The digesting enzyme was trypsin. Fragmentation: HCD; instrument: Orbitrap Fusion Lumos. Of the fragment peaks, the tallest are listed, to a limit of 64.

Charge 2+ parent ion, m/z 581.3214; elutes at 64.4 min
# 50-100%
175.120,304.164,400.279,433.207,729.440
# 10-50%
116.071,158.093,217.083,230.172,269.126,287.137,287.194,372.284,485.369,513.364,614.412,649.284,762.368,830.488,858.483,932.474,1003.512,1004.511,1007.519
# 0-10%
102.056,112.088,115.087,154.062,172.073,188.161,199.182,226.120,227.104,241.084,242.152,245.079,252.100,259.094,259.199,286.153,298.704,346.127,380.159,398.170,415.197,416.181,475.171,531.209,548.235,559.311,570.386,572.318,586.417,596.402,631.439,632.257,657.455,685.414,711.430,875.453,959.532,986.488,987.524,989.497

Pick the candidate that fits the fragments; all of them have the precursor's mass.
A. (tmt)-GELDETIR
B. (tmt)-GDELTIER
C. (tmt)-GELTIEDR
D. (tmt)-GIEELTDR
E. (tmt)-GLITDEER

The answer is E. Count the b and y ions that match: 4 for A, 6 for B, 4 for C, 6 for D and 14 for E.

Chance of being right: 99%
Peak assignments:
729.44 → b_5
304.16 → y_2
175.12 → y_1
433.21 → y_3
400.28 → b_2
513.36 → b_3
230.17 → whole tag
287.19 → b_1
858.48 → b_6
372.28 → a_2
158.09 → y_1-NH3
614.41 → b_4
287.14 → y_2-NH3
830.49 → a_6
485.37 → a_3
649.28 → y_5
762.37 → y_6
217.08 → int TD
415.20 → y_3-H2O
259.20 → a_1
102.06 → immonium E
245.08 → int DE
572.32 → precursor-H2O++
596.40 → b_4-H2O
875.45 → y_7
987.52 → b_7
548.24 → y_4
346.13 → int TDE
416.18 → y_3-NH3
959.53 → a_7
286.15 → y_2-H2O
531.21 → y_4-NH3
241.08 → int EE-H2O
711.43 → b_5-H2O
632.26 → y_5-NH3
259.09 → int EE
112.09 → immonium R-NH3
586.42 → a_4
475.17 → int TDEE